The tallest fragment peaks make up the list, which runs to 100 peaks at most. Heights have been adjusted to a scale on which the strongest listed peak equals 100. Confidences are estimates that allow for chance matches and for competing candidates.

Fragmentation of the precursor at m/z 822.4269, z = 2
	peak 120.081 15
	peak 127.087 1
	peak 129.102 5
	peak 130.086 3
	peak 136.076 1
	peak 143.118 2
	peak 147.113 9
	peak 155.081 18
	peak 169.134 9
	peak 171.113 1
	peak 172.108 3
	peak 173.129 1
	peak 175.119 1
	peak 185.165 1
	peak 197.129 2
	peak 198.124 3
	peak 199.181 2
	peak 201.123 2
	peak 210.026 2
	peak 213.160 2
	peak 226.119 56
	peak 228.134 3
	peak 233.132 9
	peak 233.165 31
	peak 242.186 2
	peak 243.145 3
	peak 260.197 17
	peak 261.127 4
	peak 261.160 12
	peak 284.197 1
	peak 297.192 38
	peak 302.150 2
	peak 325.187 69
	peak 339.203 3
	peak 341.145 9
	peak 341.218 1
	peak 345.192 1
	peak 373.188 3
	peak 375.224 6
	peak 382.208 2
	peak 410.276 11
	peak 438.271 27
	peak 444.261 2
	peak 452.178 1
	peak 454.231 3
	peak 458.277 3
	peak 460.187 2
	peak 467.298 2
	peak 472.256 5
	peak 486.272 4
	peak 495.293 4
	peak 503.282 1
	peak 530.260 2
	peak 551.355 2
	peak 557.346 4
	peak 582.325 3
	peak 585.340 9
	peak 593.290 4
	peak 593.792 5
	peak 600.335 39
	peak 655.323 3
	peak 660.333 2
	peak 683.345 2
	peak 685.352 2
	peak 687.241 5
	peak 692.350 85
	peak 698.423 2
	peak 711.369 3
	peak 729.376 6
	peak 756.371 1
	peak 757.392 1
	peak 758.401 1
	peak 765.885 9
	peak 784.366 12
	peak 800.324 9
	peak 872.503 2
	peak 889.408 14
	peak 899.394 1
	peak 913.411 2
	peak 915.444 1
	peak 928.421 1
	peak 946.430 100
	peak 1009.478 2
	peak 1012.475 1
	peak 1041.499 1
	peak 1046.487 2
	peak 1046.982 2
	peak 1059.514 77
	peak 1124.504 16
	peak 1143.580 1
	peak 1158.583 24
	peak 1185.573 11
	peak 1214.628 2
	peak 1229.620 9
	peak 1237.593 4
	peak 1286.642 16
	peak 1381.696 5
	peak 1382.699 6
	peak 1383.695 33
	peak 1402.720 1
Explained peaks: {"y8": 946.430, "y13^2+": 692.350, "y9": 1059.514, "internal-PGAV": 325.187, "internal-PQ": 226.119, "y5": 600.335, "y13": 1383.695, "a2": 233.165, "internal-PGAVI": 438.271, "y10": 1158.583, "internal-PG": 155.081, "y2": 260.197, "y12": 1286.642, "Imm-F": 120.081, "y7": 889.408, "b2": 261.160, "b6": 585.340, "internal-PQD": 341.145, "y1": 147.113, "y11": 1229.620, "y14^2+": 765.885, "y6": 729.376, "y3": 375.224, "y1-H2O": 129.102, "a6": 557.346, "b5": 486.272, "internal-PGAVIG": 495.293, "y1-NH3": 130.086, "y6-H2O": 711.369, "internal-FPGA": 373.188, "internal-PQ-CO": 198.124, "internal-PQDL": 454.231, "internal-GAV": 228.134, "y5-H2O": 582.325, "a5": 458.277, "y13-H2O^2+": 683.345, "internal-IGC(cam)E": 460.187, "b7": 698.423, "y9^2+": 530.260, "internal-VI": 213.160, "y2-H2O": 242.186, "internal-FPG": 302.150, "internal-AV-CO": 143.118, "internal-PG-CO": 127.087, "internal-GAVI": 341.218, "internal-VI-CO": 185.165, "internal-AV": 171.113, "y8-H2O": 928.421, "internal-AVI": 284.197, "y4": 503.282, "y9-H2O": 1041.499}
Putative peptide: IFPGAVIGC(cam)EPQDLK
Probability correct: 99%
Modifications: carbamidomethylation on C9
Monoisotopic mass: 1642.8389 Da
Matched intensity: 78%
Cleavages seen: 14 of 14
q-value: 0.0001
Taxon: Synechocystis sp.
Order not shown by the fragments: none

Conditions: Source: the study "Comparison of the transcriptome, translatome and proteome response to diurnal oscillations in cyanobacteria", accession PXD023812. Sample: Synechocystis sp. PCC 6803 substr. GT-I. Experimental condition: strain: PCC 6803 substrain GT-I; material: cells; medium: BG-11; setting: turbidostat photobioreactor, artificial day-night light regime, 7% CO2. The protease here was trypsin. Acquired on Q Exactive HF with HCD.